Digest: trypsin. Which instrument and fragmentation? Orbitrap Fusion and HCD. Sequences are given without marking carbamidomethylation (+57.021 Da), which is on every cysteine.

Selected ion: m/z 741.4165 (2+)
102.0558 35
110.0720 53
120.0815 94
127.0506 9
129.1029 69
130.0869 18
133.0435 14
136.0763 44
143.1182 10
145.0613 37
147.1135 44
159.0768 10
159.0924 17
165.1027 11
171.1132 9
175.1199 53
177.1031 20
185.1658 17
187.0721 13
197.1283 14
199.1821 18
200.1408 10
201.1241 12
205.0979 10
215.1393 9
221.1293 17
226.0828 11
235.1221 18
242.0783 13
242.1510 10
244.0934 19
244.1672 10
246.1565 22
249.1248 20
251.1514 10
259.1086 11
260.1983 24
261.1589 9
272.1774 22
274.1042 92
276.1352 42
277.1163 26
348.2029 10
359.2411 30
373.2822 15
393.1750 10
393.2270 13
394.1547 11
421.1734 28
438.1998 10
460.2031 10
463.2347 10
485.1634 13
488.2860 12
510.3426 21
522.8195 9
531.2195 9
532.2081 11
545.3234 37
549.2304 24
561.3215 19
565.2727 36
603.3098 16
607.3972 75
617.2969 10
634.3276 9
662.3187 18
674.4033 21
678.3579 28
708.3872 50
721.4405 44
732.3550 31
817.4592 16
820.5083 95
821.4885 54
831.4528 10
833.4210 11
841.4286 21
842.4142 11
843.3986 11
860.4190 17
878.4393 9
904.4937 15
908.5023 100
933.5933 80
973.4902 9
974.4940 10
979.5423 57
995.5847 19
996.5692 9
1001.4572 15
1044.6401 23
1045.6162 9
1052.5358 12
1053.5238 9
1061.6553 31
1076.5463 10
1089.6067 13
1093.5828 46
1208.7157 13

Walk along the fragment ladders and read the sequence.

The 2+ precursor at m/z 741.4165 corresponds to a neutral mass of 1480.818 Da.

y ladder, starting at 19.018 for water plus a proton, read from the C-terminus:
y1 147.1135: +128.0957 = K
y2 260.1983: +113.0848 = L/I
y3 373.2822: +113.0839 = L/I
y4 510.3426: +137.0604 = H
y5 607.3972: +97.0546 = P
y6 721.4405: +114.0433 = N
y7 820.5083: +99.0678 = V
y8 933.5933: +113.0850 = L/I
y9 1061.6553: +128.0620 = Q
y10 1208.7157: +147.0604 = F
Remainder from the last y ion to MH+: 273.11 = a gap consistent with C(+57.02) + L/I, or S + W

b ions in order from the N-terminus, measured from a proton (1.007):
b2 145.0613: +144.0540 = a gap consistent with G + S
b3 274.1042: +129.0429 = E
b4 421.1734: +147.0692 = F
b5 549.2304: +128.0570 = Q
b6 662.3187: +113.0883 = L/I

Partial sequence: [144.0540]EFQLVNPHLLK. Leu and Ile weigh the same, so both are written L.

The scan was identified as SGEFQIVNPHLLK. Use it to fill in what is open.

The gap of 144.0540 is SG, calculated 144.053.
Calculated mass 1480.804 Da; observed 1480.818 Da.

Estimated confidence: 99%
Marked peaks: 147.11 -> y1, 260.20 -> y2, 373.28 -> y3, 510.34 -> y4, 607.40 -> y5, 721.44 -> y6, 820.51 -> y7, 933.59 -> y8, 1061.66 -> y9, 1208.72 -> y10, 145.06 -> b2, 274.10 -> b3, 421.17 -> b4, 549.23 -> b5, 662.32 -> b6, 129.10 -> y1-H2O, 130.09 -> y1-NH3, 522.82 -> y9-NH3++, 127.05 -> b2-H2O, 531.22 -> b5-H2O, 532.21 -> b5-NH3, 603.31 -> b11-NH3++, 634.33 -> a6, 348.20 -> internal PHL, 488.29 -> internal FQIV, 102.06 -> immonium E, 110.07 -> immonium H, 120.08 -> immonium F